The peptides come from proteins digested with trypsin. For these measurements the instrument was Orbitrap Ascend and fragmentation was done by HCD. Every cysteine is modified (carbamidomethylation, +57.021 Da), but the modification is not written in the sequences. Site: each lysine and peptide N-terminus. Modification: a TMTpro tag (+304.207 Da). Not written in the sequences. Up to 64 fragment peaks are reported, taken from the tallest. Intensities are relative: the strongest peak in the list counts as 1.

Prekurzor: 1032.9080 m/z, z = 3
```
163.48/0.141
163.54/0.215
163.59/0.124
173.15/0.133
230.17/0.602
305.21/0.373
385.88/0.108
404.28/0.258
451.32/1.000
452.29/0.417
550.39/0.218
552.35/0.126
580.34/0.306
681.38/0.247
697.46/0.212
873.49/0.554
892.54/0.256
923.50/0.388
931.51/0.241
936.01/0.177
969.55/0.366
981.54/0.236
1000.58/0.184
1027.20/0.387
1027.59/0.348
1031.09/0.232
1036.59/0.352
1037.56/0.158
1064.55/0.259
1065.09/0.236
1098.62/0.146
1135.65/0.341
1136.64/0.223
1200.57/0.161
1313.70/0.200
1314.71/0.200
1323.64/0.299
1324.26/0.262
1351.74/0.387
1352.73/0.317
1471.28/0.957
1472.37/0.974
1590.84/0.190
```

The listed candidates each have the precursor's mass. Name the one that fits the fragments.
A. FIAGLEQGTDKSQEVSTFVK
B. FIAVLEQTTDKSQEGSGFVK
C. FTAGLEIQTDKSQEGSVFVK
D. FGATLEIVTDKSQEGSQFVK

D

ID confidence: very high, 99%
Fragment annotation: 451.32 y1+; 873.49 y10++; 452.29 b1+; 1351.74 b10+; 1036.59 b7+; 1135.65 b8+; 580.34 b3+; 892.54 b11++; 681.38 b4+; 981.54 y12++; 1031.09 y13++; 1136.64 b16++; 550.39 y2+; 697.46 y3+; 1313.70 y9+; 1314.71 b19-H2O++; 1098.62 y7+; 552.35 a3+